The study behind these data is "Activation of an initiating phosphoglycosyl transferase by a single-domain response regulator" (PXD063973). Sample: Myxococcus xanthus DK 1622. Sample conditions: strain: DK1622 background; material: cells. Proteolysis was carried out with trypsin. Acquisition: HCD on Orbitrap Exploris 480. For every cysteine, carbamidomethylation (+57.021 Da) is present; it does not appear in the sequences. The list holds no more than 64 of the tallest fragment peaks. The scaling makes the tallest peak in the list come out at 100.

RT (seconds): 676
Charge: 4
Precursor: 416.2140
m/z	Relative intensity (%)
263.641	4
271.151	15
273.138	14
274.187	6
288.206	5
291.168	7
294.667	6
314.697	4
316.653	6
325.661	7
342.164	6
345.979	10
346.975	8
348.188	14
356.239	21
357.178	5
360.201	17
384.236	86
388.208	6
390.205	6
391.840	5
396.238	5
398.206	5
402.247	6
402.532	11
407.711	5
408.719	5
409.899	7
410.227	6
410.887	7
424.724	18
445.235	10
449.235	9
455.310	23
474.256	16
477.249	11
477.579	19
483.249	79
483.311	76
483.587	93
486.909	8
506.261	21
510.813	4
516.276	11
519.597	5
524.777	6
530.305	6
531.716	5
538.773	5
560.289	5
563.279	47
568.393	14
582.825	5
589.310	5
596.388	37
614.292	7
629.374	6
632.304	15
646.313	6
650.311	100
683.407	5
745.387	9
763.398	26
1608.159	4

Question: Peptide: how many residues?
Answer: Peptide length = 13 residues.

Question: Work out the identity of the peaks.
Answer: y5++ at 360.201, y6++ +E at 424.724, y7++ +V at 474.256, y8++ +T at 524.777, y9++ +E at 589.310, y10+++ +R at 445.235, y11+++ +N at 483.249, y12+++ +V at 516.276, b5 at 614.292, b7++ +TV at 407.711, y11+++ 13C at 483.587

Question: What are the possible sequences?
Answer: DVNRETVEYQRPR [almost certain]

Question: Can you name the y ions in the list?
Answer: y5, y6, y7, y8, y9, y10, y11 and y12.

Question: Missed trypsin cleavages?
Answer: Missed cleavage count: 1; located after R4.

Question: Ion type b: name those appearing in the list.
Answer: b5 and b7.

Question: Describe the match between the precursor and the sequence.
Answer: The computed m/z is 416.2143; the error is therefore -0.7 ppm.